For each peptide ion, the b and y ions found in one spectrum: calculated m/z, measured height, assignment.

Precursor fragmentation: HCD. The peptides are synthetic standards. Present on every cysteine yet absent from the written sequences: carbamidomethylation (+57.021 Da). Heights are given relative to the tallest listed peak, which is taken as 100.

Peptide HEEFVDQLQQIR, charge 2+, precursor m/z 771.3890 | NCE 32
mz:175.119 int:15 [y1+]
mz:267.109 int:90 [b2+]
mz:288.203 int:5 [y2+]
mz:396.151 int:19 [b3+]
mz:416.262 int:7 [y3+]
mz:543.220 int:17 [b4+]
mz:544.320 int:12 [y4+]
mz:642.288 int:10 [b5+]
mz:657.404 int:12 [y5+]
mz:757.315 int:13 [b6+]
mz:785.463 int:51 [y6+]
mz:885.374 int:6 [b7+]
mz:900.490 int:48 [y7+]
mz:998.458 int:5 [b8+]
mz:999.558 int:34 [y8+]
mz:1126.516 int:4 [b9+]
mz:1146.627 int:46 [y9+]
mz:1275.669 int:100 [y10+]
mz:1404.712 int:54 [y11+]

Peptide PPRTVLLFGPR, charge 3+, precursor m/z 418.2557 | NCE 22
mz:175.119 int:1 [y1+]
mz:226.634 int:2 [b4++]
mz:238.634 int:16 [y4++]
mz:272.172 int:5 [y2+]
mz:276.169 int:11 [b5++]
mz:295.176 int:9 [y5++]
mz:329.193 int:40 [y3+]
mz:332.711 int:50 [b6++]
mz:389.253 int:44 [b7++]
mz:462.787 int:8 [b8++]
mz:476.262 int:94 [y4+]
mz:491.298 int:2 [b9++]
mz:529.827 int:2 [y9++]
mz:551.330 int:16 [b5+]
mz:578.353 int:100 [y10++]
mz:589.346 int:31 [y5+]
mz:664.414 int:42 [b6+]
mz:702.430 int:4 [y6+]
mz:777.498 int:17 [b7+]

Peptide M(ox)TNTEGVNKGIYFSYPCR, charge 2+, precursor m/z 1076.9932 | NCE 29
mz:175.119 int:17 [y1+]
mz:249.090 int:25 [b2+]
mz:432.202 int:75 [y3+]
mz:464.181 int:8 [b4+]
mz:595.266 int:33 [y4+]
mz:682.298 int:42 [y5+]
mz:780.885 int:17 [y13++]
mz:829.366 int:42 [y6+]
mz:895.930 int:8 [y15++]
mz:952.952 int:25 [y16++]
mz:991.451 int:8 [b9+]
mz:992.429 int:67 [y7+]
mz:1048.473 int:8 [b10+]
mz:1105.514 int:25 [y8+]
mz:1161.557 int:17 [b11+]
mz:1162.535 int:100 [y9+]
mz:1290.630 int:25 [y10+]
mz:1404.673 int:67 [y11+]
mz:1560.763 int:42 [y13+]
mz:1689.805 int:17 [y14+]
mz:1790.853 int:17 [y15+]

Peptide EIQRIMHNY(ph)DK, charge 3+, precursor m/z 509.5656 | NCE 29
mz:147.113 int:25 [y1+]
mz:243.134 int:6 [b2+]
mz:262.140 int:12 [y2+]
mz:264.150 int:4 [b4++]
mz:320.692 int:4 [b5++]
mz:378.639 int:47 [y5++]
mz:444.160 int:12 [y6++]
mz:454.742 int:12 [b7++]
mz:500.702 int:7 [y7++]
mz:505.169 int:41 [y3+]
mz:511.764 int:13 [b8++]
mz:527.294 int:18 [b4+]
mz:578.752 int:28 [y8++]
mz:619.212 int:100 [y4+]
mz:633.279 int:9 [b9++]
mz:640.378 int:27 [b5+]
mz:642.781 int:61 [y9++]
mz:690.792 int:48 [b10++]
mz:699.323 int:31 [y10++]
mz:756.271 int:69 [y5+]
mz:771.418 int:44 [b6+]
mz:887.312 int:14 [y6+]
mz:908.477 int:5 [b7+]
mz:1000.396 int:3 [y7+]

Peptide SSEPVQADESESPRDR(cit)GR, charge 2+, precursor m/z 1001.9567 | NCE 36
mz:175.071 int:18 [b2+]
mz:175.119 int:78 [y1+]
mz:232.140 int:88 [y2+]
mz:304.114 int:23 [b3+]
mz:389.226 int:75 [y3+]
mz:401.167 int:25 [b4+]
mz:500.235 int:24 [b5+]
mz:504.252 int:12 [y4+]
mz:530.760 int:25 [y9++]
mz:595.281 int:100 [y10++]
mz:628.294 int:13 [b6+]
mz:652.795 int:6 [y11++]
mz:688.313 int:5 [y12++]
mz:699.331 int:6 [b7+]
mz:752.343 int:6 [y13++]
mz:814.358 int:16 [b8+]
mz:844.438 int:13 [y7+]
mz:850.403 int:74 [y15++]
mz:943.400 int:5 [b9+]
mz:958.441 int:4 [y17++]
mz:1189.556 int:12 [y10+]
mz:1499.661 int:4 [b14+]
mz:1614.688 int:79 [b15+]

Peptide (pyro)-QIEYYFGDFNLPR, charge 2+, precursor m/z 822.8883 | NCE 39
mz:175.119 int:85 [y1+]
mz:225.123 int:55 [b2+]
mz:272.172 int:89 [y2+]
mz:354.166 int:100 [b3+]
mz:385.256 int:17 [y3+]
mz:499.299 int:16 [y4+]
mz:517.229 int:26 [b4+]
mz:646.367 int:94 [y5+]
mz:680.293 int:3 [b5+]
mz:761.394 int:13 [y6+]
mz:818.416 int:82 [y7+]
mz:965.484 int:93 [y8+]
mz:1128.547 int:36 [y9+]
mz:1291.611 int:5 [y10+]

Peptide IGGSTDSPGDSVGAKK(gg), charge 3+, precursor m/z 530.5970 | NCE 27
mz:171.113 int:9 [b2+]
mz:228.134 int:4 [b3+]
mz:230.648 int:2 [y3++]
mz:259.158 int:2 [y4++]
mz:261.156 int:8 [y1+]
mz:308.692 int:4 [y5++]
mz:315.166 int:3 [b4+]
mz:352.208 int:2 [y6++]
mz:389.251 int:9 [y2+]
mz:409.722 int:2 [y7++]
mz:416.214 int:1 [b5+]
mz:460.288 int:18 [y3+]
mz:486.759 int:35 [y9++]
mz:517.309 int:100 [y4+]
mz:530.275 int:13 [y10++]
mz:531.241 int:11 [b6+]
mz:587.789 int:2 [y11++]
mz:616.378 int:16 [y5+]
mz:618.273 int:11 [b7+]
mz:638.312 int:5 [y12++]
mz:681.828 int:14 [y13++]
mz:703.410 int:14 [y6+]
mz:710.339 int:17 [y14++]
mz:738.850 int:38 [y15++]
mz:772.347 int:4 [b9+]
mz:818.437 int:6 [y7+]
mz:875.458 int:9 [y8+]
mz:887.374 int:11 [b10+]
mz:972.511 int:13 [y9+]
mz:974.406 int:17 [b11+]
mz:1059.543 int:3 [y10+]
mz:1174.570 int:1 [y11+]

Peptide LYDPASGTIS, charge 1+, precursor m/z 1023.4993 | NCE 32
mz:219.134 int:7 [y2+]
mz:277.155 int:9 [b2+]
mz:392.182 int:57 [b3+]
mz:464.235 int:10 [y5+]
mz:489.234 int:12 [b4+]
mz:535.272 int:2 [y6+]
mz:560.271 int:29 [b5+]
mz:632.325 int:100 [y7+]
mz:647.304 int:31 [b6+]
mz:704.325 int:20 [b7+]
mz:747.352 int:7 [y8+]
mz:805.373 int:54 [b8+]
mz:918.457 int:14 [b9+]

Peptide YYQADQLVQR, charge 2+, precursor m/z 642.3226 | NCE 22
mz:175.119 int:17 [y1+]
mz:303.178 int:34 [y2+]
mz:327.134 int:48 [b2+]
mz:402.246 int:28 [y3+]
mz:455.193 int:45 [b3+]
mz:479.259 int:83 [y8++]
mz:515.330 int:14 [y4+]
mz:526.230 int:17 [b4+]
mz:560.791 int:28 [y9++]
mz:641.257 int:10 [b5+]
mz:643.389 int:24 [y5+]
mz:758.416 int:52 [y6+]
mz:769.315 int:7 [b6+]
mz:829.453 int:100 [y7+]
mz:882.399 int:10 [b7+]
mz:957.511 int:93 [y8+]
mz:981.468 int:10 [b8+]
mz:1109.526 int:7 [b9+]

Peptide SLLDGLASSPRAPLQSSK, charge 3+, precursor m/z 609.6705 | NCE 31
mz:147.113 int:7 [y1+]
mz:201.123 int:66 [b2+]
mz:234.145 int:9 [y2+]
mz:314.207 int:5 [b3+]
mz:321.177 int:13 [y3+]
mz:429.234 int:2 [b4+]
mz:449.235 int:3 [y4+]
mz:486.256 int:1 [b5+]
mz:492.285 int:3 [y9++]
mz:535.801 int:5 [y10++]
mz:579.317 int:16 [y11++]
mz:614.836 int:42 [y12++]
mz:659.372 int:5 [y6+]
mz:671.378 int:10 [y13++]
mz:699.889 int:68 [y14++]
mz:730.409 int:2 [y7+]
mz:757.409 int:100 [b8+]
mz:813.944 int:95 [y16++]
mz:983.563 int:7 [y9+]
mz:1070.595 int:4 [y10+]
mz:1157.627 int:8 [y11+]
mz:1228.664 int:6 [y12+]

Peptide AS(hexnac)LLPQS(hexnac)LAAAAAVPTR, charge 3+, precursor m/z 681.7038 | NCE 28
mz:373.219 int:100 [y3+]
mz:472.288 int:46 [y4+]
mz:543.325 int:37 [y5+]
mz:588.324 int:8 [b4+]
mz:614.362 int:59 [y6+]
mz:685.399 int:46 [y7+]
mz:756.436 int:42 [y8+]
mz:827.473 int:69 [y9+]